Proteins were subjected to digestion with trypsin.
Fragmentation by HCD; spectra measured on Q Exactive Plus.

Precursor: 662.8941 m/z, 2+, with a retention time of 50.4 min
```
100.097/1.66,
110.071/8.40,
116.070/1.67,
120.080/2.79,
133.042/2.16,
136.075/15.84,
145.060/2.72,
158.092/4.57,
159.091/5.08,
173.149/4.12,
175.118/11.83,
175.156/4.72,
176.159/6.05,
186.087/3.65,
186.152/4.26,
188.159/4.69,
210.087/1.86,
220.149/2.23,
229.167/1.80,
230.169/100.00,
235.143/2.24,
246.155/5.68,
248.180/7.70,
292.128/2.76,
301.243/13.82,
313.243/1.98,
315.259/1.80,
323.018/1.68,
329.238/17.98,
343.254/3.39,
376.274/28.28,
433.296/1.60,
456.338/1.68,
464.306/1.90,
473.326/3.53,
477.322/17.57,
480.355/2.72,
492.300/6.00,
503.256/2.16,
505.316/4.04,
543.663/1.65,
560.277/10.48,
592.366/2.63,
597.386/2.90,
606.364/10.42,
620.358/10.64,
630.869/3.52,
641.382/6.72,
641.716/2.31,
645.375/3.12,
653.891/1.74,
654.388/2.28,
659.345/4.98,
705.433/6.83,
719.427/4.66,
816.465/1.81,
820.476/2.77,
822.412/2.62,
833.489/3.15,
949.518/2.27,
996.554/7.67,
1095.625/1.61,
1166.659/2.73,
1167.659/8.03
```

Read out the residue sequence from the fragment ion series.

The precursor at m/z 662.8941, charge 2+, has a neutral mass of 1323.774 Da.

From a start of water plus a proton (19.018), the y ions read from the C-terminal end:
y1 376.274: +357.256 = K(+229.16)
y2 505.316: +129.042 = E
y3 606.364: +101.048 = T
y4 705.433: +99.069 = V
y5 833.489: +128.056 = Q
y6 996.554: +163.065 = Y
Subtract the last y ion from the whole peptide (MH+): 328.23 = V with the terminal +229.16

b series read N-terminus first; origin at a proton (1.007):
b1 329.238: +328.231 = V with the terminal +229.16
b2 492.300: +163.062 = Y
b3 620.358: +128.058 = Q
b4 719.427: +99.069 = V
b5 820.476: +101.049 = T
b6 949.518: +129.042 = E
Beyond the last b ion, up to the whole peptide (MH+, less water): 357.25 = K(+229.16)

We match the spectrum to [TMT6plex]-VYQVTEK[TMT6plex], calculated mass 1323.780 Da.

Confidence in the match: firm
Peak identities:
136.075: Imm-Y
230.169: intact tag
301.243: a1
329.238: b1
376.274: y1
464.306: a2
492.300: b2
505.316: y2
592.366: a3
606.364: y3
620.358: b3
653.891: prec-H2O++
654.388: prec-NH3++
705.433: y4
719.427: b4
816.465: y5-NH3
820.476: b5
833.489: y5
949.518: b6
996.554: y6